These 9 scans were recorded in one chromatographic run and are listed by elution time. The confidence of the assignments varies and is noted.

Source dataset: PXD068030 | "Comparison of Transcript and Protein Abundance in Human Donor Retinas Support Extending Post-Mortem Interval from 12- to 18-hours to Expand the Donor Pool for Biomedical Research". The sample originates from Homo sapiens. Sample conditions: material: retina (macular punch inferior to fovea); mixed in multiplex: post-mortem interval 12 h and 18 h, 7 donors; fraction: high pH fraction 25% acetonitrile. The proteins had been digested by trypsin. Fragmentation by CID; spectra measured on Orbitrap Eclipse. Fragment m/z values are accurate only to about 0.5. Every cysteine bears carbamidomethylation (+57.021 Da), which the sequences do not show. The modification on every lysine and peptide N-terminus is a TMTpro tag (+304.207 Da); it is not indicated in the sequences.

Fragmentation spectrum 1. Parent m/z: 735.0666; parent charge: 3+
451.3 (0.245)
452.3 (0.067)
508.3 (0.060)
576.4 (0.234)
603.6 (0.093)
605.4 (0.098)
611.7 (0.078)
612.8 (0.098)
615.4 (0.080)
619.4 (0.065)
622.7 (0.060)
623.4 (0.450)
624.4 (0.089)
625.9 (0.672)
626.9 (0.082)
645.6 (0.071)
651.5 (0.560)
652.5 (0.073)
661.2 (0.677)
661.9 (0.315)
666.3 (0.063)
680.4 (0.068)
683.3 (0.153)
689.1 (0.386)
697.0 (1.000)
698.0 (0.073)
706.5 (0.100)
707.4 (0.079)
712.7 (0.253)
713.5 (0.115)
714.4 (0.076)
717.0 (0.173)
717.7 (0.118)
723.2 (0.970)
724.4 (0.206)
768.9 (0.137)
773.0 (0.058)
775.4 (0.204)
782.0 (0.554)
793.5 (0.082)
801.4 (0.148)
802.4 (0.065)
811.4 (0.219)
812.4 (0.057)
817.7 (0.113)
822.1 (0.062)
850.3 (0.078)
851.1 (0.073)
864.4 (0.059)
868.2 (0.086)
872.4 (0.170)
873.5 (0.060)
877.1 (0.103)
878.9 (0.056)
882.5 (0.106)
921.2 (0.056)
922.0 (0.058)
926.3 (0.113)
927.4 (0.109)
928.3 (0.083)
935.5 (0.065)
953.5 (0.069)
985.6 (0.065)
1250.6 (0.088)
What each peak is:
- y1, 451.3
- y1 isotope, 452.3
- y2, 508.3
- b8^2, 576.4
- y3-H2O, 605.4
- y10^2, 619.4
- y3, 623.4
- y3 isotope, 624.4
- b9^2, 625.9
- b10^2, 661.2
- b11^2, 697.0
- b13-H2O^2, 782.0
- y5-H2O, 793.5
- y5, 811.4
- y5 isotope, 812.4
- y6-H2O, 864.4
- b15-H2O^2, 868.2
- b15^2, 877.1
- y6, 882.5
- y7-H2O, 935.5
- y7, 953.5
- b9, 1250.6
Peptide matches:
#1 GEFTNLQGVAASTN[Deamidated]GK	90%

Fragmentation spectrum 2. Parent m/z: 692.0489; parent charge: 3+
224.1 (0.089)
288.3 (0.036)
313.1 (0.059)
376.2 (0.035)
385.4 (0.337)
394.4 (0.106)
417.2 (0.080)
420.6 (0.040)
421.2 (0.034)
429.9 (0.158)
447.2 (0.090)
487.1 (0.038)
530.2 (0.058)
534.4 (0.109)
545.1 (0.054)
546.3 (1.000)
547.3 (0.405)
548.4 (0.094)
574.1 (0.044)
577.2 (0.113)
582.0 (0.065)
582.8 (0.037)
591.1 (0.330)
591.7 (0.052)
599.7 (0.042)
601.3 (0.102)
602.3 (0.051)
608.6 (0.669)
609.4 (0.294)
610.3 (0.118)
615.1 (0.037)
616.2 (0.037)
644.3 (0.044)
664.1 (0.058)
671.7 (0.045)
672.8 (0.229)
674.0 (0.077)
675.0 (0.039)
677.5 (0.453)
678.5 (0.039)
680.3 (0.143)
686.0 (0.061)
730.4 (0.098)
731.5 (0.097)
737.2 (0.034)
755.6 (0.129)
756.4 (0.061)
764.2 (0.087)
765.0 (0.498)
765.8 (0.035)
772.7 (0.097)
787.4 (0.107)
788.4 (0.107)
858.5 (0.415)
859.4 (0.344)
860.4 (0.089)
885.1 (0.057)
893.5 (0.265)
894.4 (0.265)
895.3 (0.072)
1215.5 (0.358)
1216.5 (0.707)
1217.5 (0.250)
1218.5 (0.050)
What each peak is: none
Peptide matches: no peptide assigned

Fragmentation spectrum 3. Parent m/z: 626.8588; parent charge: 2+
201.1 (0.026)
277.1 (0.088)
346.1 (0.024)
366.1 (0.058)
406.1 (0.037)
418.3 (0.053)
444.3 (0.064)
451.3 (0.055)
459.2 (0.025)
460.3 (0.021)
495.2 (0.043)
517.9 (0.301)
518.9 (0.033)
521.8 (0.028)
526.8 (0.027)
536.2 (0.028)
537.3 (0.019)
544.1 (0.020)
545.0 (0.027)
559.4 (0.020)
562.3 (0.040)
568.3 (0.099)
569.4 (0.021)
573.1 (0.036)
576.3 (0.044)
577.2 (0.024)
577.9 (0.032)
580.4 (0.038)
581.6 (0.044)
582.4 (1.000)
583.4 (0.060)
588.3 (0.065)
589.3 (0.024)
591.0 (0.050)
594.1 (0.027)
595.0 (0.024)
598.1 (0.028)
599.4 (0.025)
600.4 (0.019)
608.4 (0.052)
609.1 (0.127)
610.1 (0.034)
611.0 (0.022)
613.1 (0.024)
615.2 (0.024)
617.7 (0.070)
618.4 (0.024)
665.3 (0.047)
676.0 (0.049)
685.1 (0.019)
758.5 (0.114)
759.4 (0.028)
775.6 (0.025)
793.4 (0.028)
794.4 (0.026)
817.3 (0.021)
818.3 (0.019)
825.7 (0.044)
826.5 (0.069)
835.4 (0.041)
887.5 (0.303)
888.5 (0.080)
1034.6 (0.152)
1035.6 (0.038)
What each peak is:
- y2-H2O, 201.1
- y3, 366.1
- b1, 418.3
- y4, 495.2
- b3, 588.3
- b3 isotope, 589.3
- y5, 608.4
- y6, 665.3
- b5, 758.5
- b5 isotope, 759.4
- y8-H2O, 817.3
- y8, 835.4
- b6, 887.5
- b6 isotope, 888.5
- b7, 1034.6
- b7 isotope, 1035.6
Peptide matches:
#1 LGLGLEFQ[Deamidated]A	98%

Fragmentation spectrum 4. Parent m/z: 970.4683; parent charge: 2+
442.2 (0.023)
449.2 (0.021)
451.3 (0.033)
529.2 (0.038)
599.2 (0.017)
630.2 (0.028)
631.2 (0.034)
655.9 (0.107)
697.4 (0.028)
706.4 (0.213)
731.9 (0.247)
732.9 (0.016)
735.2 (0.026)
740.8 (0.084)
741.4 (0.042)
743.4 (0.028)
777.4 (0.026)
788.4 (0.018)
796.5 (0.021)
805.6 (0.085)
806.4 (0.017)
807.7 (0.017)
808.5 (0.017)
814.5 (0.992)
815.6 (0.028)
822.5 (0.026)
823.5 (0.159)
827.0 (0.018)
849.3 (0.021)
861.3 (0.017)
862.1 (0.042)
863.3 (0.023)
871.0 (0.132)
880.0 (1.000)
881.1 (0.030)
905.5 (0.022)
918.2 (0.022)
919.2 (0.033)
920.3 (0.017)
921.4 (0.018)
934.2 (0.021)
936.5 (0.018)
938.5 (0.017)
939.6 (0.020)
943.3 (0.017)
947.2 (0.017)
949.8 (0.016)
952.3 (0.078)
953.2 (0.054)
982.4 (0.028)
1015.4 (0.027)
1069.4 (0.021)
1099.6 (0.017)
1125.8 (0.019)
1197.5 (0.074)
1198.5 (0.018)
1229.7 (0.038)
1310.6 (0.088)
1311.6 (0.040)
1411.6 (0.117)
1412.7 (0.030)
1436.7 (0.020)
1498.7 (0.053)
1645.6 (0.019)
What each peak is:
- y3, 442.2
- y4, 529.2
- y5, 630.2
- b4, 735.2
- y6, 743.4
- b5, 822.5
- b6, 982.4
- b7, 1069.4
- b8, 1197.5
- b8 isotope, 1198.5
- b9, 1310.6
- b9 isotope, 1311.6
- b10, 1411.6
- b10 isotope, 1412.7
- b11, 1498.7
Peptide matches:
#1 SLDDSCSQLTSFLY	90%

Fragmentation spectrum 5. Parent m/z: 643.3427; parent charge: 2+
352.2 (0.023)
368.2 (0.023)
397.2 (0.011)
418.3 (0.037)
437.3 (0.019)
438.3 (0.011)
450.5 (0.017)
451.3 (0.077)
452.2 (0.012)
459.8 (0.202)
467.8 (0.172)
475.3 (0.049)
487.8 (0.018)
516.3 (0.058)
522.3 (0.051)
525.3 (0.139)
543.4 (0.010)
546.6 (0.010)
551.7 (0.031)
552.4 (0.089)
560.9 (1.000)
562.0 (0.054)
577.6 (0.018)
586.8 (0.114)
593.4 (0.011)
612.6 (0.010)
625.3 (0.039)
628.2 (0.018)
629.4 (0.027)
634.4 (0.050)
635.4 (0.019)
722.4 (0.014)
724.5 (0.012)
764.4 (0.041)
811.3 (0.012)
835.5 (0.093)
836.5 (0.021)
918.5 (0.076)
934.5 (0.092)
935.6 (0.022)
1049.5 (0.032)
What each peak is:
- y3, 352.2
- y4, 451.3
- y4 isotope, 452.2
- b2, 475.3
- precursor-H2O^2, 634.4
- b4, 722.4
- b5, 835.5
- b5 isotope, 836.5
- b6, 934.5
- b6 isotope, 935.6
- b7, 1049.5
Peptide matches:
#1 GISCLVDAF	90%

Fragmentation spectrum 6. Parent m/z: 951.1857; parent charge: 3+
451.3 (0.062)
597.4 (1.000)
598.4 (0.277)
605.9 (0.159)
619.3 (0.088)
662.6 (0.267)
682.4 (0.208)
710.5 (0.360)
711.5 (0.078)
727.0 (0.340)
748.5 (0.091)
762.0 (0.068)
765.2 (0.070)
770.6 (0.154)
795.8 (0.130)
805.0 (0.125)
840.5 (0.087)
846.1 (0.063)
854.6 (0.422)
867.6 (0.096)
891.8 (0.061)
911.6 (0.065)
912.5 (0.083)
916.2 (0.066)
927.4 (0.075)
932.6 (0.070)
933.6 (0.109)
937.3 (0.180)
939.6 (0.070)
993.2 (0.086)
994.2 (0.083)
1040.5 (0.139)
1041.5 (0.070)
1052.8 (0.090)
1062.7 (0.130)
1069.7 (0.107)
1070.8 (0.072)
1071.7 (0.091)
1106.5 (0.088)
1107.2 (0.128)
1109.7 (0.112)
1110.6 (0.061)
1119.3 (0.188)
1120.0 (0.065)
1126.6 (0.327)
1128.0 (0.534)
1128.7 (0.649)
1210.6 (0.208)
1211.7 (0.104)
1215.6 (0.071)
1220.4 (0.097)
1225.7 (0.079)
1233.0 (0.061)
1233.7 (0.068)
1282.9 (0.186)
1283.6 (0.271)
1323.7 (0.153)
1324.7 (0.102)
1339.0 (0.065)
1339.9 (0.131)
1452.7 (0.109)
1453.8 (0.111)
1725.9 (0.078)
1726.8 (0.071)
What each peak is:
- y5, 597.4
- y5 isotope, 598.4
- b8^2, 605.9
- y6, 710.5
- y6 isotope, 711.5
- b10^2, 727.0
- y14^2, 765.2
- b11^2, 770.6
- b12-H2O^2, 805.0
- b13-H2O^2, 854.6
- y7, 867.6
- b14^2, 891.8
- b5, 927.4
- b16^2, 993.2
- b6, 1040.5
- b6 isotope, 1041.5
- b17-H2O^2, 1062.7
- y9, 1069.7
- y9 isotope, 1070.8
- b17^2, 1071.7
- y10-NH3, 1109.7
- y10-NH3 isotope, 1110.6
- b18-H2O^2 or y21-H2O^2, 1119.3
- y10, 1126.6
- b18^2 or y21^2, 1128.0
- b8, 1210.6
- b8 isotope, 1211.7
- y11, 1225.7
- b21^2, 1282.9
- b9, 1323.7
- b9 isotope, 1324.7
- b10, 1452.7
- b10 isotope, 1453.8
- b13, 1725.9
- b13 isotope, 1726.8
Peptide matches:
#1 YEESNLGLLESSVGDSR[Deamidated]LPLVLR	90%

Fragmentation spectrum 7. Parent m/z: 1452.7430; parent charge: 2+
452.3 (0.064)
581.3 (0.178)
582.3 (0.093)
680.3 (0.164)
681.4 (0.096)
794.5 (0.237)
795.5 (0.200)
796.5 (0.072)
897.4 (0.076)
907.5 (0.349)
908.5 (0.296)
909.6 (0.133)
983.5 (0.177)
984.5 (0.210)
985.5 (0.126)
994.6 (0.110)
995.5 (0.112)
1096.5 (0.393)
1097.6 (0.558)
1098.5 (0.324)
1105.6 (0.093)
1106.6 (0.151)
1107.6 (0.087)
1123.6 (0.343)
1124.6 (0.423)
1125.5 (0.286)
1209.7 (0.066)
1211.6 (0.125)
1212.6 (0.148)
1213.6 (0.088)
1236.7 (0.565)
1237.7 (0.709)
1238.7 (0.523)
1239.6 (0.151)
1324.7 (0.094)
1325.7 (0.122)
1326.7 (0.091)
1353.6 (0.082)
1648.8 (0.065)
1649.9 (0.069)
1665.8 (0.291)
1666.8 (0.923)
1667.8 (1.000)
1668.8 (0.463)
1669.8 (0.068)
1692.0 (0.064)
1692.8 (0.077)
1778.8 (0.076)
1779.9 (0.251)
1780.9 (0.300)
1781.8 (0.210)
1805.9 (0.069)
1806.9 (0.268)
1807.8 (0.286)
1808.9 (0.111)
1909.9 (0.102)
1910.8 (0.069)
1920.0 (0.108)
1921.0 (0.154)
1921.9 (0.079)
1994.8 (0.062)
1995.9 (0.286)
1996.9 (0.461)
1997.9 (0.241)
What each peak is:
- b1, 452.3
- b2, 581.3
- b3, 680.3
- b3 isotope, 681.4
- b4, 794.5
- b5, 907.5
- y8, 983.5
- b6, 994.6
- y9, 1096.5
- b7-H2O, 1105.6
- b7-NH3, 1106.6
- b7-NH3 isotope, 1107.6
- b7, 1123.6
- y10, 1211.6
- b8, 1236.7
- y11, 1324.7
- y14-NH3, 1648.8
- y14-NH3 isotope, 1649.9
- y14, 1665.8
- y15, 1778.8
- b13, 1805.9
Peptide matches:
#1 FEVNISELPDEIDISSYIEQTR picked at isotope +3	80%
#2 FEVN[Deamidated]ISELPDEIDISSYIEQTR picked at isotope +2	10%
#3 FEVNISELPDEIDISSYIEQ[Deamidated]TR picked at isotope +2	10%

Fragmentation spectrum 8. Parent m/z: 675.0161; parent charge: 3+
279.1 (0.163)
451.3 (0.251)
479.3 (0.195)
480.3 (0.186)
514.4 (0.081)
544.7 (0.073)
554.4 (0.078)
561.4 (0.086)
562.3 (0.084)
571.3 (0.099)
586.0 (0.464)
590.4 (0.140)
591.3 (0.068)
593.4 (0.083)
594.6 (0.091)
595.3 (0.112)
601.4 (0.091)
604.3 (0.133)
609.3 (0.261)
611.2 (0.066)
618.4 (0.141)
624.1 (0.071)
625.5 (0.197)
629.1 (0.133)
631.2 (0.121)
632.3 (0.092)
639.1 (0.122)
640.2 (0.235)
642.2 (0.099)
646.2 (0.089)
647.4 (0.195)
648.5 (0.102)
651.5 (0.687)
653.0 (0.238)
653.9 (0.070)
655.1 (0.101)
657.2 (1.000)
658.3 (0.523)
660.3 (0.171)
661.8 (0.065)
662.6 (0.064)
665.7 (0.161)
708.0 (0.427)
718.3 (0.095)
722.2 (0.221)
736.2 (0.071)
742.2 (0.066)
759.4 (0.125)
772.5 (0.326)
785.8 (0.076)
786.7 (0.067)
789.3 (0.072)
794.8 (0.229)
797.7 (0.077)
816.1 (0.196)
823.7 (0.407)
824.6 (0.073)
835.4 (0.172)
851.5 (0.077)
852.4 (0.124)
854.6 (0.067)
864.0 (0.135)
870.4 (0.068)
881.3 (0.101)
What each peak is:
- y2, 279.1
- b8-H2O^2, 586.0
- b8^2, 595.3
- y5, 609.3
- a3, 618.4
- b9^2, 651.5
- b10^2, 708.0
- y6, 722.2
- b4, 759.4
- b11^2, 772.5
- b12^2, 816.1
- y7, 835.4
- b13-H2O^2, 864.0
Peptide matches:
#1 DPELWGSVLLESNPY	90%

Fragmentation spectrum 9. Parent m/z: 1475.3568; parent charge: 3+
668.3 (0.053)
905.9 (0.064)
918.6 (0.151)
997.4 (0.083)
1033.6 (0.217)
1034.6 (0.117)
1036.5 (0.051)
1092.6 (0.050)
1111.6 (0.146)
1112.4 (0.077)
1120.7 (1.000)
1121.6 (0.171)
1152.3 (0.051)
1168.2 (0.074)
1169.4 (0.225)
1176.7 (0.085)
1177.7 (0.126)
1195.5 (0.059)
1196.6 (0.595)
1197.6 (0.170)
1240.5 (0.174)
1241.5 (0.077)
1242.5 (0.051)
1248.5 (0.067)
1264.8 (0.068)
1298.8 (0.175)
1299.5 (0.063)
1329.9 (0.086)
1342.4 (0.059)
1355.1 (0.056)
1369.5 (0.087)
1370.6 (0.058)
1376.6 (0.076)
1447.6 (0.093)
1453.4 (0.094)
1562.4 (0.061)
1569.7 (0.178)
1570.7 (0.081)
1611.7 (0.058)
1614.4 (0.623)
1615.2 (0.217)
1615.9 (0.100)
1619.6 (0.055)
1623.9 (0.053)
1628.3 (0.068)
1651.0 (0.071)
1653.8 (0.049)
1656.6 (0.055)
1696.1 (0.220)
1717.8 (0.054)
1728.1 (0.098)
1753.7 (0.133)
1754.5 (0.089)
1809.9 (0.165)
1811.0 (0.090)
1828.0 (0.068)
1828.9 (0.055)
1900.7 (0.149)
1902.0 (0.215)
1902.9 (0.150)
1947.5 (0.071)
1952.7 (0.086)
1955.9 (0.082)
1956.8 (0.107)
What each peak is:
- y4, 668.3
- b6, 918.6
- y7, 997.4
- b7, 1033.6
- b7 isotope, 1034.6
- y19-H2O^2, 1111.6
- y19^2, 1120.7
- y9, 1169.4
- b8, 1196.6
- b8 isotope, 1197.6
- y10, 1240.5
- y10 isotope, 1241.5
- y22^2, 1298.8
- y23^2, 1355.1
- y11, 1369.5
- y11 isotope, 1370.6
- y13, 1569.7
- y13 isotope, 1570.7
- y27^2, 1614.4
- b27^2, 1656.6
- y28^2, 1696.1
- y29^2, 1753.7
- y30^2 or b13-H2O, 1809.9
- b13, 1828.0
- b13 isotope, 1828.9
- y16, 1900.7
- b14, 1955.9
- b14 isotope, 1956.8
Peptide matches:
#1 NSISVLDYPCCTIQDLPELTTESLEAGDNSQFCWR picked at isotope +1	98%